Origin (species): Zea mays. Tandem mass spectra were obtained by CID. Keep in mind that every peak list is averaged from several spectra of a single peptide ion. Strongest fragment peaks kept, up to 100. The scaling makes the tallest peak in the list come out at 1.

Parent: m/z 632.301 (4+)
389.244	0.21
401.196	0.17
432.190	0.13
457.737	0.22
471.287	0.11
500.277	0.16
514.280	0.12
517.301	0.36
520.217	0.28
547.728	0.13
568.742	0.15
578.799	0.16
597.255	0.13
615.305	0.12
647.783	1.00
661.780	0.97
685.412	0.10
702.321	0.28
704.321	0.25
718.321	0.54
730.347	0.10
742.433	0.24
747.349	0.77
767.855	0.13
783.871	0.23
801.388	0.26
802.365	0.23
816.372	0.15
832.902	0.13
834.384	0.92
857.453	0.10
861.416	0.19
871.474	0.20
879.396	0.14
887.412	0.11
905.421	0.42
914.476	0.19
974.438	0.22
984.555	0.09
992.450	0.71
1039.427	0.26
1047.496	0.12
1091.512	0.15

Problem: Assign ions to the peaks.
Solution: y3 +TIR at 389.244, y4 +Q at 517.301, y6 +DD at 747.349, y7 +S at 834.384, y8 +A at 905.421, y9 +S at 992.450, y10 +V at 1091.512, b7 at 879.396, b8 +C(cam) at 1039.427, b8++ at 520.217, b9++ +P at 568.742, b10++ +W at 661.780, b11++ +I at 718.321, b12++ +V at 767.855, y4-NH3 at 500.277, y5-NH3 at 615.305, y7-H2O at 816.372, y8-H2O at 887.412, y9-H2O at 974.438, b13-H2O++ at 802.365

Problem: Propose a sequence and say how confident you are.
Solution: TVQFHHEC(cam)PWIVSASDDQTIR (99%)

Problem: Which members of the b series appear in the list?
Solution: b7, b8, b9, b10, b11 and b12.

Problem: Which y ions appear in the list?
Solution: y3, y4, y6, y7, y8, y9 and y10.

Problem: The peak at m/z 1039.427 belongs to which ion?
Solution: m/z: 1039.427 | Ion: b8 | Description: the first 8 residues (TVQFHHEC), charge 1+